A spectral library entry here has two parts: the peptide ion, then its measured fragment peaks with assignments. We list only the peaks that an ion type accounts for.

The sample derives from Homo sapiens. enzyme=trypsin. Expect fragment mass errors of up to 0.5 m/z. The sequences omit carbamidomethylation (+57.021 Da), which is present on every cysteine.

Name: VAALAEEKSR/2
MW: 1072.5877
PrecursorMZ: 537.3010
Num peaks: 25
143.16 33 a2
157.07 14 y1-18
171.06 69 b2
175.11 17 y1
242.14 64 b3
262.15 10 y2
327.23 20 a4
355.25 11 b4
360.18 18 y6^2+
390.20 11 y3
416.73 26 y7^2+
452.26 50 y8^2+
487.72 45 y9^2+
519.25 37 y4
520.26 13 y4 M+1
648.29 44 y5
649.29 17 y5 M+1
701.35 11 y6-18
719.37 100 y6
720.30 39 y6 M+1
832.44 38 y7
833.41 20 y7 M+1
903.45 46 y8
904.47 27 y8 M+1
974.50 15 y9
P(correct): 99%